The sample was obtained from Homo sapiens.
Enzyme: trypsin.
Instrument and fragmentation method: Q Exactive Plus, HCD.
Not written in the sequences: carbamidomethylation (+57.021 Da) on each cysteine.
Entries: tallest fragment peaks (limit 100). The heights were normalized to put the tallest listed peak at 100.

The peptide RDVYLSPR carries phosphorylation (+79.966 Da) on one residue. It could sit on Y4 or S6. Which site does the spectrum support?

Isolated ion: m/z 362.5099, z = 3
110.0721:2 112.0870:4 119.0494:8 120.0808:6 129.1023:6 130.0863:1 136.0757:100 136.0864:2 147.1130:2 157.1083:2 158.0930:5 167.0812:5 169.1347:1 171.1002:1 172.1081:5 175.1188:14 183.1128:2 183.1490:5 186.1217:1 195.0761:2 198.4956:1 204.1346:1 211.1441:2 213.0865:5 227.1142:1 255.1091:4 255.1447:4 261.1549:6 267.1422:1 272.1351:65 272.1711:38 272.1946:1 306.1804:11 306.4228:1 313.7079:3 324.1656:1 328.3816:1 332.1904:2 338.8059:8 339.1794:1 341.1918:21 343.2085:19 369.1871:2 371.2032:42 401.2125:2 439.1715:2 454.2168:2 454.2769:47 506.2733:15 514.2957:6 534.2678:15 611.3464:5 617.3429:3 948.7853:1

So it is S6: RDVYLS[+79.9663]PR. Looking at y3 at 439.1715 and b4 at 534.2678, the match is with S6, not with Y4.

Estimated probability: 99%
Fragment annotation:
136.0757,Imm-Y
272.1351,b2
454.2769,y4-H3PO4
371.2032,b3
272.1711,y2
341.1918,y3-H3PO4
343.2085,a3
506.2733,a4
534.2678,b4
175.1188,y1
158.0930,y1-NH3
112.0870,Imm-R-NH3
255.1447,y2-NH3
255.1091,b2-NH3
617.3429,y5-H3PO4
157.1083,y1-H2O
439.1715,y3
171.1002,y3-H3PO4^2+